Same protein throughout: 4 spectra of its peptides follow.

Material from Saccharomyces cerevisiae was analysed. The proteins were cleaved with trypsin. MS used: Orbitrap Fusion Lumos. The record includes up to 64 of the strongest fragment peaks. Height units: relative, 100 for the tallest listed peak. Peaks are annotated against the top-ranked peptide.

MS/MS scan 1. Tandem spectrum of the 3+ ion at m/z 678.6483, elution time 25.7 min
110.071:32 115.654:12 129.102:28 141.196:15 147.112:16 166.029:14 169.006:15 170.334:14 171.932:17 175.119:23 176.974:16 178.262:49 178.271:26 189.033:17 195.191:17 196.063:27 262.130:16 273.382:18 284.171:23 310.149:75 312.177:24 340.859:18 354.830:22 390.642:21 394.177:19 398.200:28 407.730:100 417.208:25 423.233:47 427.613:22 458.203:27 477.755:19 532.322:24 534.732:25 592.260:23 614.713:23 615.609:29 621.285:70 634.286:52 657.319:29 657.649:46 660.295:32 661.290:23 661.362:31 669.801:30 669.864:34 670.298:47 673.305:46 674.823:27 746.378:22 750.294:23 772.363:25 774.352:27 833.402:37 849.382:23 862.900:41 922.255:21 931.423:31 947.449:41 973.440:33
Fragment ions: 147.112: y1 +K, 746.378: y6, 833.402: y7 +S, 417.208: y7++, 947.449: y8 +N, 862.900: y15++, 931.423: y16++ +H, 621.285: y16+++, 310.149: b3 +TAH, 423.233: b4 +L, 772.363: b7 +M[+15.9949]TT, 973.440: b9 +SN, 129.102: y1-H2O, 673.305: y12-H2O++, 592.260: b11-H2O++, 110.071: immonium H
Proposed peptide: TAHLM[+15.9949]TTSNNNSNNKNEK
How sure: high

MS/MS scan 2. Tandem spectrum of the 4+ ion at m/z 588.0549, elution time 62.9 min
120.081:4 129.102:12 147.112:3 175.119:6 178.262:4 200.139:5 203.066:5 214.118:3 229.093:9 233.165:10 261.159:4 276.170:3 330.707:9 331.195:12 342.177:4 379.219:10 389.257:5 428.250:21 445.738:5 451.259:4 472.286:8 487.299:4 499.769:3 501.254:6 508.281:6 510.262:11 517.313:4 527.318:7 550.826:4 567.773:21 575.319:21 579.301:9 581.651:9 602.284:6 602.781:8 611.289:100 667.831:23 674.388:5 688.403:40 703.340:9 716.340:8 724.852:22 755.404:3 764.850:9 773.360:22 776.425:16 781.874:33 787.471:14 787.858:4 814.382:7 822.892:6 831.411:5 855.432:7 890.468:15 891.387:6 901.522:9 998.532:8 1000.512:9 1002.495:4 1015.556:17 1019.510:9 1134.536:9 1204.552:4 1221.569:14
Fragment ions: 147.112: y1 +K, 331.195: y3 +PS, 487.299: y4 +R, 776.425: y7 +STT, 890.468: y8 +N, 445.738: y8++, 1019.510: y9 +E, 510.262: y9++, 1134.536: y10 +D, 567.773: y10++, 1221.569: y11 +S, 611.289: y11++, 667.831: y12++ +L, 724.852: y13++ +N, 781.874: y14++ +N, 831.411: y15++ +V, 261.159: b2 +LF, 389.257: b3 +K, 575.319: b5 +N[+0.9840]A, 688.403: b6 +I, 787.471: b7 +V, 451.259: b8++ +N, 1015.556: b9 +N, 508.281: b9++, 129.102: y1-H2O, 501.254: y9-H2O++, 1204.552: y11-NH3, 602.284: y11-H2O++, 602.781: y11-NH3++, 716.340: y13-NH3++, 773.360: y14-NH3++, 822.892: y15-NH3++, 998.532: b9-NH3, 499.769: b9-NH3++, 233.165: a2, 203.066: int. SD, 214.118: int. VN, 229.093: int. NN, 276.170: int. FK, 342.177: int. NNL, 428.250: int. KN[+0.9840]AI, 120.081: immonium F
Proposed peptide: LFKN[+0.9840]AIVNNLSDENSTTRPSK
How sure: fairly high

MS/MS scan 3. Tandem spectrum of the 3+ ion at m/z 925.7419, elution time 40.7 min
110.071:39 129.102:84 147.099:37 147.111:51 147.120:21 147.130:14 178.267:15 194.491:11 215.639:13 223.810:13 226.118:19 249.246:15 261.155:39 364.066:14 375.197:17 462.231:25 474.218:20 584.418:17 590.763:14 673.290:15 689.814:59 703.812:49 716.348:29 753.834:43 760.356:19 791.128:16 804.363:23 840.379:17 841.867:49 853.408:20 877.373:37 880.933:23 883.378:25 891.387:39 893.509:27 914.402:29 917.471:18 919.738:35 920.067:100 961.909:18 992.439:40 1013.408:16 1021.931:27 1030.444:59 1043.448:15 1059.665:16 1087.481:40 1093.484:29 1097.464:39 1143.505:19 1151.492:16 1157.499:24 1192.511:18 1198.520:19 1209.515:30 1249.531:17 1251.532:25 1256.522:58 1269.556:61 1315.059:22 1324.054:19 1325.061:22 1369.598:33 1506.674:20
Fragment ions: 147.111: y1 +K, 261.155: y2 +N, 375.197: y3 +N, 462.231: y4 +S, 804.363: y7 +NNN, 891.387: y8 +S, 992.439: y9 +T, 1093.484: y10 +T, 1256.522: y11 +M[+31.9898], 1369.598: y12 +L, 1506.674: y13 +H, 753.834: y13++, 961.909: y17++, 1030.444: y18++ +H, 1151.492: y20++ +EI, 1324.054: y23++ +TED, 474.218: b4, 716.348: b6 +EI, 853.408: b7 +H, 1097.464: b9 +ED, 1198.520: b10 +T, 1269.556: b11 +A, 703.812: b12++ +H, 760.356: b13++ +L, 841.867: b14++ +M[+31.9898], 1043.448: b18++, 1157.499: b20++ +NN, 1315.059: b23++ +SNN, 129.102: y1-H2O, 673.290: y6-NH3, 1021.931: y18-NH3++, 590.763: b10-H2O++, 1251.532: b11-H2O, 883.378: b15-H2O++, 1192.511: b21-NH3++, 1249.531: b22-NH3++, 919.738: p-H2O+++, 920.067: p-NH3+++, 110.071: immonium H
Proposed peptide: KTEDEIHEDTAHLM[+31.9898]TTSNNNSNNK
How sure: fairly high

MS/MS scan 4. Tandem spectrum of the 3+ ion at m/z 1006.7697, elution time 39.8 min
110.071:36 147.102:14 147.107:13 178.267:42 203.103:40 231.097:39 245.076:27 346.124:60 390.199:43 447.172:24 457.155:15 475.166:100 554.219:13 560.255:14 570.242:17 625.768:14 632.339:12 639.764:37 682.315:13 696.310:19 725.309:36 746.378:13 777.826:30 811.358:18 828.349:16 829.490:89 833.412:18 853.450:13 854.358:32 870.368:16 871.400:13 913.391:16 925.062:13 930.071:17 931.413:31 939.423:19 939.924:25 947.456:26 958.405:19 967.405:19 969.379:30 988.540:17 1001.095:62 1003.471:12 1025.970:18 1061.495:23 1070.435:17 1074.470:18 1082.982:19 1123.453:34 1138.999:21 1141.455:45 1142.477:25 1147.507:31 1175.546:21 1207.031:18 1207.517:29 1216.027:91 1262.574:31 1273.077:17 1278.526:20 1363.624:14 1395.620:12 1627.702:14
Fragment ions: 390.199: y3 +NEK, 632.339: y5 +NK, 746.378: y6 +N, 833.412: y7 +S, 947.456: y8 +N, 1061.495: y9 +N, 1175.546: y10 +N, 1262.574: y11 +S, 1363.624: y12 +T, 682.315: y12++, 1627.702: y14 +M[+31.9898]T, 939.423: y16++ +HL, 1082.982: y19++ +DTA, 1147.507: y20++ +E, 1216.027: y21++ +H, 930.071: y24+++ +DEI, 231.097: b2 +TE, 346.124: b3 +D, 475.166: b4 +E, 725.309: b6 +IH, 854.358: b7 +E, 969.379: b8 +D, 1070.435: b9 +T, 1141.455: b10 +A, 1278.526: b11 +H, 639.764: b11++, 696.310: b12++ +L, 777.826: b13++ +M[+31.9898], 828.349: b14++ +T, 1074.470: y19-NH3++, 1138.999: y20-NH3++, 1207.031: y21-H2O++, 1207.517: y21-NH3++, 457.155: b4-H2O, 570.242: b5-H2O, 1123.453: b10-H2O, 913.391: b16-H2O++, 203.103: a2, 447.172: a4, 1001.095: p-NH3+++, 245.076: int. ED, 110.071: immonium H, 939.924: y16++ isotope
Proposed peptide: TEDEIHEDTAHLM[+31.9898]TTSNNNSNNKNEK
How sure: fairly high

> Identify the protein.
Shugoshin (SGO1, Q08490).

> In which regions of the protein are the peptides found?
KTEDEIHEDTAHLMTTSNNNSNNK (449-472), TEDEIHEDTAHLMTTSNNNSNNKNEK (450-475), TAHLMTTSNNNSNNKNEK (458-475), LFKNAIVNNLSDENSTTRPSK (508-528).

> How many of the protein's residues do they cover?
8% of the sequence (48 out of 590 residues).